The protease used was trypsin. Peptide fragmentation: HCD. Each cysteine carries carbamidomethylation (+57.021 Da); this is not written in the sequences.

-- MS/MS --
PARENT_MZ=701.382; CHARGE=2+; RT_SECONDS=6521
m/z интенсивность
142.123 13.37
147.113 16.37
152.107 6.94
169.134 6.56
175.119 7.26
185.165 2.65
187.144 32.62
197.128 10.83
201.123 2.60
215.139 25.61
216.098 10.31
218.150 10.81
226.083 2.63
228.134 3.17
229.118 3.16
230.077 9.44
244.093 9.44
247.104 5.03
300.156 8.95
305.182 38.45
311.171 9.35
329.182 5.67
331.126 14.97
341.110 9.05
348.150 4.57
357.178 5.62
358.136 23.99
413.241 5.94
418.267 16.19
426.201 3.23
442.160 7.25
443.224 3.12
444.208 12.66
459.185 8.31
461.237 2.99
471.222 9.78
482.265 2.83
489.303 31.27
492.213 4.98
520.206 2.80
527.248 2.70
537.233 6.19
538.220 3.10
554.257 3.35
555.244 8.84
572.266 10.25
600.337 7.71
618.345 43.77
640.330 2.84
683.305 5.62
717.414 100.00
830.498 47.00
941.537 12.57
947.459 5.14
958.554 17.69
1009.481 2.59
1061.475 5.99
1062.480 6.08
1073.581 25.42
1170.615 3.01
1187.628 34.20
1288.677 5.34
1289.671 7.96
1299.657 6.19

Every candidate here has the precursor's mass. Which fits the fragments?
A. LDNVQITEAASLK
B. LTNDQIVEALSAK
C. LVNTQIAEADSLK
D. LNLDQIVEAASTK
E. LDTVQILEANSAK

B: LTNDQIVEALSAK. b and y ions with a match: 6 for A, 16 for B, 2 for C, 3 for D and 5 for E.

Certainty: very high, 99%
Assigned peaks: 147.113 is y1+; 187.144 is a2+; 197.128 is b2-H2O+; 201.123 is y2-NH3+; 215.139 is b2+; 216.098 is internal TN; 218.150 is y2+; 229.118 is internal VE; 230.077 is internal ND; 244.093 is internal DQ; 300.156 is internal VEA; 305.182 is y3+; 311.171 is b3-H2O+; 329.182 is b3+; 331.126 is internal TND; 357.178 is internal DQI; 358.136 is internal NDQ; 413.241 is internal IVEA; 418.267 is y4+; 426.201 is b4-H2O+; 444.208 is b4+; 459.185 is internal TNDQ; 471.222 is internal NDQI; 489.303 is y5+; 554.257 is b5-H2O+; 555.244 is b5-NH3+; 572.266 is b5+; 600.337 is y6-H2O+; 618.345 is y6+; 717.414 is y7+; 830.498 is y8+; 941.537 is y9-NH3+; 958.554 is y9+; 1073.581 is y10+; 1187.628 is y11+; 1288.677 is y12+; 1289.671 is y12+ isotope